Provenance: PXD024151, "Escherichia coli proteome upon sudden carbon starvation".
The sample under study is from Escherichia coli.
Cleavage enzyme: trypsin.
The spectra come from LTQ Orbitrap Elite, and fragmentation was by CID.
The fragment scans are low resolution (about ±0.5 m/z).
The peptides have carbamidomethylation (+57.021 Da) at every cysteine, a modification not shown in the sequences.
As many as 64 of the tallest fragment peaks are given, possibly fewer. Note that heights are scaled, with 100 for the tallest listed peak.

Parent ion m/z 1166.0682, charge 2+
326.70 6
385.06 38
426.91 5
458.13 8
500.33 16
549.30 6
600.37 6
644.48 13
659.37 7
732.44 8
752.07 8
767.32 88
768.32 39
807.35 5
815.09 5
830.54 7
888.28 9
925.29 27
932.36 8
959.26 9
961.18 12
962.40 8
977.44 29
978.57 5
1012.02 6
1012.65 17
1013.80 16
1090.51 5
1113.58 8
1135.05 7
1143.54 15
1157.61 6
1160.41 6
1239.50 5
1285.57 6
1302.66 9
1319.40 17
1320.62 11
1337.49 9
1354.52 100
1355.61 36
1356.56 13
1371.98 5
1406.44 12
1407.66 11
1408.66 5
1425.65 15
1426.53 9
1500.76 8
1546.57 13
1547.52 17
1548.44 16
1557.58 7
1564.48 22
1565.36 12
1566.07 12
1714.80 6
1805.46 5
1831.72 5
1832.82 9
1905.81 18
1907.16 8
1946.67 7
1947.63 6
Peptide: VQVVMSDM[Oxidation]APNMSGTPAVDIPR, low / VQVVM[Oxidation]SDMAPNMSGTPAVDIPR, low
Protein match: Ribosomal RNA large subunit methyltransferase E (rlmE, P0C0R8) | Protein's organism: Escherichia coli | Neutral mass: 2330.122 Da
Marked peaks (best match):
385.06  y_3
500.33  y_4
644.48  b_6
767.32  y_7
768.32  y_7 isotope
888.28  b_8-H2O
925.29  y_9
959.26  b_9-H2O
977.44  b_9
978.57  b_9 isotope
1012.65  y_10
1143.54  y_11
1160.41  a_11
1239.50  y_12-H2O
1302.66  b_12-NH3
1319.40  b_12
1337.49  y_13-NH3
1354.52  y_13
1355.61  y_13 isotope
1406.44  b_13
1425.65  y_14
1426.53  y_14 isotope
1546.57  b_15-H2O
1547.52  b_15-NH3
1548.44  b_15-NH3 isotope
1564.48  b_15
1565.36  b_15 isotope
1714.80  b_17-H2O
1831.72  b_18
1905.81  y_18
1946.67  b_19
1947.63  b_19 isotope